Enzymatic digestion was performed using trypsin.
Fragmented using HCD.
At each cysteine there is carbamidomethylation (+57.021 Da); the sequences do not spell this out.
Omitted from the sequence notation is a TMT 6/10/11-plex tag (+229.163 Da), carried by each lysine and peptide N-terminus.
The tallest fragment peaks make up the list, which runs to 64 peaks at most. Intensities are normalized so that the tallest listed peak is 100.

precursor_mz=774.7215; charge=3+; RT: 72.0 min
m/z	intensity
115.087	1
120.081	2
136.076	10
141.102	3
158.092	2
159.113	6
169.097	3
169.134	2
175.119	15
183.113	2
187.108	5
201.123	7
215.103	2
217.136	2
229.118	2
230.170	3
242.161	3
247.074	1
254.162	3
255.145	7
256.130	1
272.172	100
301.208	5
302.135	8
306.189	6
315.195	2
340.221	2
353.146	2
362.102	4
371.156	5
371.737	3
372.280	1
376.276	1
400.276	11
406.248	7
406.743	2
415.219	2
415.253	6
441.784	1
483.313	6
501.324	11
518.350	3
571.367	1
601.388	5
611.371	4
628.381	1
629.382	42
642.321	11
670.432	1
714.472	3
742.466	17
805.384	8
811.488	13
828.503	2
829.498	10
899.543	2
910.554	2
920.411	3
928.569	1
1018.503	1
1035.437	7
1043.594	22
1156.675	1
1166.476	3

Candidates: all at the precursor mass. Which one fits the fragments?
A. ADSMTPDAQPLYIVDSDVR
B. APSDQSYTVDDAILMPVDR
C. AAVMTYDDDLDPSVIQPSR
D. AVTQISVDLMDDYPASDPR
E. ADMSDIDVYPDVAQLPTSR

D
The b and y ions that match come to 2 for A, 2 for B, 2 for C, 16 for D and 2 for E.

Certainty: very strong, 99%
Labelled peaks: 136.076: imm. Y | 141.102: int PA-CO | 158.092: y1-NH3 | 159.113: int SV-CO | 169.097: int PA | 175.119: y1 | 183.113: int VT-H2O | 187.108: int SV | 201.123: int VT | 215.103: int VD | 229.118: int DL | 230.170: intact tag | 247.074: int MD | 254.162: y2-H2O | 255.145: y2-NH3 | 256.130: int PAS | 272.172: y2 | 301.208: b1 | 302.135: int SVD | 362.102: int MDD | 371.156: int PASD | 372.280: a2 | 400.276: b2 | 415.219: int ISVD | 483.313: b3-H2O | 501.324: b3 | 601.388: a4 | 611.371: b4-H2O | 629.382: b4 | 642.321: y6 | 714.472: a5 | 742.466: b5 | 805.384: y7 | 811.488: b6-H2O | 829.498: b6 | 910.554: b7-H2O | 920.411: y8 | 928.569: b7 | 1035.437: y9 | 1043.594: b8 | 1156.675: b9 | 1166.476: y10